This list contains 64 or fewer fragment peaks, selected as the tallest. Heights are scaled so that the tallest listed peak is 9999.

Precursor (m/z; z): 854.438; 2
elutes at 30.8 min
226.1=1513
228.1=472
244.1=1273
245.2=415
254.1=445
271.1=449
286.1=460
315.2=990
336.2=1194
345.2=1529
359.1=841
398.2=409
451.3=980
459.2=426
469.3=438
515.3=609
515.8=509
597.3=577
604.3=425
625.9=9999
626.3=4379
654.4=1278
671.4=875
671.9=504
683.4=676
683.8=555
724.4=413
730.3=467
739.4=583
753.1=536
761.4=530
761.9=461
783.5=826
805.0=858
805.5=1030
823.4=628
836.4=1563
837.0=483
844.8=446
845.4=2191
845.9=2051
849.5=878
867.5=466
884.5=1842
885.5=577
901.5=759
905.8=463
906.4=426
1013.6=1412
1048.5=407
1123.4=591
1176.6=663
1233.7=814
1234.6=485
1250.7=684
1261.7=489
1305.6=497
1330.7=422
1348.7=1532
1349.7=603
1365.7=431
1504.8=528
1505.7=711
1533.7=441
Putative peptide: VSGVDGYETEGIRGLR
ID confidence: 99%
Modifications: none
Elemental formula: C72H118N22O26
Intensity explained: 60%
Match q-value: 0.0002
Ion assignments:
345.2,y3
671.4,y6
901.5,y8
451.3,y8++
515.8,y9++
1250.7,y11
625.9,y11++
1365.7,y12
683.4,y12++
761.4,y14++
805.0,y15++
244.1,b3
515.3,b6
1533.7,b15
271.1,y2-NH3
654.4,y6-NH3
783.5,y7-NH3
884.5,y8-NH3
1013.6,y9-NH3
1176.6,y10-NH3
1233.7,y11-NH3
1348.7,y12-NH3
1504.8,y14-NH3
226.1,b3-H2O
315.2,a4
1505.7,a15
845.4,prec-H2O++
885.5,y8-NH3 M+1
1234.6,y11-NH3 M+1
1349.7,y12-NH3 M+1

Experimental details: Source organism: Homo sapiens. Proximity labeling with split TurboID in HEK293A cells co-transfected with NTD-RRP1B and CTD-PP1g, labeled with biotin for 4 h, to identify proteins near the RRP1B–PP1γ complex. Biotinylated proteins were affinity-purified and either digested on-bead or separated by SDS-PAGE. The sample: strain: HEK293A; material: cells; genotype: co-transfected NTD-RRP1B and CTD-PP1g split TurboID; treatment: biotin labeling; time: 4 h biotin labeling; extract: streptavidin affinity purification, on-bead digestion. enzyme=trypsin. Measured on LTQ Orbitrap (HCD). Fragments were measured at unit resolution, so match them within 0.5 m/z.